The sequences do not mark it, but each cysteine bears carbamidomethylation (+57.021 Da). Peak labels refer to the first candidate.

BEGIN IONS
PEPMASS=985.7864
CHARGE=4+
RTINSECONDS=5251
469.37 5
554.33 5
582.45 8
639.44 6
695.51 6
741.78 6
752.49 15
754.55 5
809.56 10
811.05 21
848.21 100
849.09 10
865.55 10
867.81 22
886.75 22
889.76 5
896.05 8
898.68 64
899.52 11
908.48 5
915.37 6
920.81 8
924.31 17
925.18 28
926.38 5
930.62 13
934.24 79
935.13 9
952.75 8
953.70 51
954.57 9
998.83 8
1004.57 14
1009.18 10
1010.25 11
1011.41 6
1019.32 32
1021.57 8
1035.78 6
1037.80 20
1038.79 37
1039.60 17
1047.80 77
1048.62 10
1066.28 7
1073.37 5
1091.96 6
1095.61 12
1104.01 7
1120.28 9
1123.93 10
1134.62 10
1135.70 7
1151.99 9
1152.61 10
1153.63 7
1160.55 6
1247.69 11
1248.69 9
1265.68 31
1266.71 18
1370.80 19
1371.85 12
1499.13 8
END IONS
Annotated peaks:
- 754.55: y6
- 848.21: y15^2
- 898.68: y16^2
- 908.48: b8-18
- 924.31: b17^2 or y27-18^3
- 930.62: y27^3
- 934.24: y17^2
- 952.75: b18^2
- 953.70: y18-18^2
- 1004.57: y8
- 1009.18: b19^2
- 1010.25: y19-18^2
- 1019.32: y19^2
- 1021.57: b9-18
- 1037.80: b20^2
- 1038.79: y20-18^2
- 1047.80: y20^2
- 1073.37: b21^2
- 1123.93: b22^2
- 1134.62: b10-18
- 1152.61: b10
- 1153.63: b10 M+1
- 1160.55: y10
- 1247.69: b11-18
- 1248.69: b11-18 M+1
- 1265.68: b11
- 1266.71: b11 M+1
- 1370.80: y12
- 1371.85: y12 M+1
Hits:
1) TATNMMYLLLIGAQVLLGIGATPVQPLGVSYIDDHVR	90%
Elemental formula: C178H291N45O51S2 | Monoisotopic mass: 3939.1002 Da | Precursor error: +4.1 ppm | Share of listed intensity explained: 67% | Bond coverage: 12 of 36 | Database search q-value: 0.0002

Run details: Species in the dataset: Mus musculus and Rattus norvegicus. Multi-epitope affinity purifications with many antibodies against synaptic proteins, using solubilized mouse brain membranes, were analysed by label-free MS to map trans-synaptic protein networks; IgG and target-knockout APs serve as negative controls. Knockdown of the tetraspanin T178B in cultured neurons tested its role in the Neurexin-T178-PTPR core module. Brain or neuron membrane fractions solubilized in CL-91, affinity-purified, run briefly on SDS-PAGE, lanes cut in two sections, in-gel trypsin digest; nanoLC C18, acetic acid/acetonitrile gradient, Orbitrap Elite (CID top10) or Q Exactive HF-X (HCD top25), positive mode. Experimental condition: material: brain membrane fraction; treatment: affinity purification with anti-NRX1-3; method: Orbitrap Elite, CID top10. Proteolysis: trypsin. Which fragmentation method? CID. Expect fragment mass errors of up to 0.5 m/z.